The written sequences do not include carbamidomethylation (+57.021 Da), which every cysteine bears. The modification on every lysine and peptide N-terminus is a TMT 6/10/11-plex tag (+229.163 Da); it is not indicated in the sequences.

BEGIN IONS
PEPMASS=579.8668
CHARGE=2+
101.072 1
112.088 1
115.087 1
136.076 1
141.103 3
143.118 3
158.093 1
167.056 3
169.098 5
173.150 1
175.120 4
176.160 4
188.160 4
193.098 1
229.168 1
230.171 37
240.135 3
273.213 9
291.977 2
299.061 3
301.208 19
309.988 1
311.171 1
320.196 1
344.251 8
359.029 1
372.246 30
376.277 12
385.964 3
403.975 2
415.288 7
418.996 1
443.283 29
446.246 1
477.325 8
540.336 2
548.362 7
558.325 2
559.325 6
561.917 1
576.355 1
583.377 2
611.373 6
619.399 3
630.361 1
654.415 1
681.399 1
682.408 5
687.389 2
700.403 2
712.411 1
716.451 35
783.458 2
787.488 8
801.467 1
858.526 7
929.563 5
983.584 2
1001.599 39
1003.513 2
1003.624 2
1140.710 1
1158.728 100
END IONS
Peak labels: y1 376.28, y2 477.33, y3 548.36, y4 619.40, y5 716.45, y6 787.49, y7 858.53, b1 301.21, b2 372.25, b3 443.28, b4 540.34, b5 611.37, b6 682.41, b7 783.46, a1 273.21, a2 344.25, a3 415.29, a5 583.38, a6 654.42, p 1158.73, internal AP-CO 141.10, internal AP 169.10, internal AAP 240.14, internal AAPA 311.17, tag ion 230.17
Peptide call: AAAPAATK - 0.99
PTMs: only the fixed ones | Precursor mass error: +1.4 ppm | Backbone bonds with an ion: 7 of 7 | Source protein: Uncharacterized protein (H16_A3058, Q0K788) | Organism: Cupriavidus necator | Neutral mass: 1157.719 Da | Cleavage: one end was not made by the enzyme

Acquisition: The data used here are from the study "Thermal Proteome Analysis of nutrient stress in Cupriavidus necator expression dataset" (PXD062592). Material from Cupriavidus necator H16 was analysed. The study examines how Cupriavidus necator H16 responds to nitrogen limitation, which induces PHA bioplastic production. Cells were grown 48 h in minimal gluconate medium with full or limited ammonium. They were compared by expression proteomics and by TMT-labelled thermal proteome profiling of intact cells across a heat gradient. Sample details: strain: H16; material: cells. Digestion protease: trypsin. Measurements were performed with Q Exactive as the instrument. The peak lists were processed by MaxQuant, which moves fragments of known charge to their 1+ m/z.